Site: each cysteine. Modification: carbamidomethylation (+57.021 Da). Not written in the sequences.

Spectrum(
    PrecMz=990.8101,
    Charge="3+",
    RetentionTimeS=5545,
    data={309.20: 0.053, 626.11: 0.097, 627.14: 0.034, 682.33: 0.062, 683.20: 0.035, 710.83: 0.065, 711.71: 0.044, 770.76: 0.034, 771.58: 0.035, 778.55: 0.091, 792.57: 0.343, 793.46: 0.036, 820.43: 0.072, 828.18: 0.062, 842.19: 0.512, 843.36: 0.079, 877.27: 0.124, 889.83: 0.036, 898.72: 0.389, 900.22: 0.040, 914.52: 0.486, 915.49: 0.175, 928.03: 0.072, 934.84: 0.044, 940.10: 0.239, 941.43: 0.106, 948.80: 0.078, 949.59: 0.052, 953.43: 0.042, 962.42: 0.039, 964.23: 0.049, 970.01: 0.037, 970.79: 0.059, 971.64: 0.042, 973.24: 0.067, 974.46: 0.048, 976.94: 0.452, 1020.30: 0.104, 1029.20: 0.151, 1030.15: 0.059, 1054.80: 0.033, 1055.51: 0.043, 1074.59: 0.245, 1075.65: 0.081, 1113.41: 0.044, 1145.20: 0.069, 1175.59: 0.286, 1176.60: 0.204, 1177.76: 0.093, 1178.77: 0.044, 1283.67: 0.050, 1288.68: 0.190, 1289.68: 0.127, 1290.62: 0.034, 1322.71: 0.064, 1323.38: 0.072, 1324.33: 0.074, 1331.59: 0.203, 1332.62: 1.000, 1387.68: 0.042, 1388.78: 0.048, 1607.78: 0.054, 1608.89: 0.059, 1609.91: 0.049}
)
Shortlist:
- [Carbamyl]-AGHPFMWNEHLGYVLTCPSNLGTGLR 30%
Neutral mass: 2969.408 Da
Matched peaks:
309.20 → b3
626.11 → b10(2+)
682.33 → b11(2+)
710.83 → b12(2+)
792.57 → b13(2+)
842.19 → b14(2+)
898.72 → b15(2+)
914.52 → y9
915.49 → y9 M+1
940.10 → b16-H2O(2+)
1029.20 → b17(2+)
1074.59 → y10
1075.65 → y10 M+1
1113.41 → b9
1175.59 → y11
1176.60 → y11 M+1
1288.68 → y12
1289.68 → y12 M+1
1322.71 → y23-H2O(2+)
1331.59 → y23(2+)
1387.68 → y13
1607.78 → y15
1608.89 → y15 M+1

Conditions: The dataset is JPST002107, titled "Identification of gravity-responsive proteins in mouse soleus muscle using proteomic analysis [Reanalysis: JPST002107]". The sample comes from Mus musculus. The sample: strain: C57BL/6J; material: soleus muscle; treatment: hypergravity. The proteins had been digested by trypsin. Data were collected on LTQ Orbitrap Elite. Fragment masses are of low resolution, good to about 0.5 m/z.